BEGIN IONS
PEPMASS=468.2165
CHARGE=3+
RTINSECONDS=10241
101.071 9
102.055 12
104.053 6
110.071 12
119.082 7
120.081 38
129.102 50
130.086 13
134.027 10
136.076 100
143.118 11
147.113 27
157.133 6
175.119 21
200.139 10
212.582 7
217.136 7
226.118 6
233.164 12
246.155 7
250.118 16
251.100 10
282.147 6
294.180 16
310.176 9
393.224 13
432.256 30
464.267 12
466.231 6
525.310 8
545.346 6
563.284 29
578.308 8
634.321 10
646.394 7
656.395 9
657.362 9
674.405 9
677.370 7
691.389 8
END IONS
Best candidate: YDKIC(cm)EEAFAR 90%
Monoisotopic mass: 1401.6235 Da
Share of listed intensity explained: 35%
Bond coverage: 4 of 10
From protein: 2-oxoglutarate dehydrogenase complex component E1 (OGDH, A0A8I3WUL6)
Location: 584-594
Observed mass: 1401.628 Da
Residues the ladder does not order: Y1-E7
Matched peaks: 175.119: y1, 246.155: y2, 393.224: y3, 464.267: y4, 251.100: a2, 102.055: Imm-E, 120.081: Imm-F, 136.076: Imm-Y

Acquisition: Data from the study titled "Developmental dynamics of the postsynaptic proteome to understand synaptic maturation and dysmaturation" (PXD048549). The study's record names Callithrix jacchus and Mus musculus. Conditions of this sample: health: normal; time: adult; extract: postsynaptic density fraction. Proteins were subjected to digestion with trypsin. The measurements used Q Exactive HF-X as the mass spectrometer and HCD for fragmentation.